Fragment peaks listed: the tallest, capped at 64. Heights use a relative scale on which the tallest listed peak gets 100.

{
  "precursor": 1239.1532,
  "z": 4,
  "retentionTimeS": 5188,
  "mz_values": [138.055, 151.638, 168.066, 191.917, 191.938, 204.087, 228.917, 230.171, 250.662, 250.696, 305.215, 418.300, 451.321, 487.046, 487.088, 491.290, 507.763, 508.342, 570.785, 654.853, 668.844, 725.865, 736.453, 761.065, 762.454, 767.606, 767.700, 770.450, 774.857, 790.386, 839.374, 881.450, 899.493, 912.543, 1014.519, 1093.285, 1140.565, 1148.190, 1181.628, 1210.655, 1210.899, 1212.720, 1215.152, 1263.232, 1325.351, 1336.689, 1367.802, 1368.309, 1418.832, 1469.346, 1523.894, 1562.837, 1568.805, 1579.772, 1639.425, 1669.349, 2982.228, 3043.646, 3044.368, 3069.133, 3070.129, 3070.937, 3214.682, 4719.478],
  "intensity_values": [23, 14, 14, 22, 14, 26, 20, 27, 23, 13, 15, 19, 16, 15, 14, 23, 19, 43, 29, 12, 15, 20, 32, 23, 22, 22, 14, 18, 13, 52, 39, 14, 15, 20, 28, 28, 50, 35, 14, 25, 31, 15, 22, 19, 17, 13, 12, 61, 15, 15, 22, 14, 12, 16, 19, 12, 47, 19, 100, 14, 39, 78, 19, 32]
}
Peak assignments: y1 (451.321), y2 (508.342), b1 (418.300), b4 (770.450), b5 (899.493), b6 (1014.519), b6²⁺ (507.763), b11²⁺ (774.857), b12²⁺ (839.374), b8-H3PO4 (1140.565), b8-H3PO4²⁺ (570.785), b10-H3PO4 (1336.689), b10-H3PO4²⁺ (668.844), b11-H3PO4²⁺ (725.865), b12-H3PO4 (1579.772), b12-H3PO4²⁺ (790.386), tag ion (305.215)
Best match: [TMTpro]-ITNHEDGS[Phospho]PVNEPNETTPLTEPEK[TMTpro]LPLK[TMTpro]EENGK[TMTpro] (fairly confident)
Molecular formula: C188[13C]28H351N46[15N]8O74P
Explained intensity: 27%
Bond coverage: 8 of 32
Order taken from the database: T2-H4, G7-N11, P13-N31

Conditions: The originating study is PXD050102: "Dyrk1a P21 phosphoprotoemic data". Material from Mus musculus was analysed. The sample: material: whole brain; time: postnatal day 21; extract: phosphopeptide immunoaffinity enrichment. Proteins were digested with trypsin. Peptides were fragmented with HCD and the spectra were recorded on Orbitrap Fusion.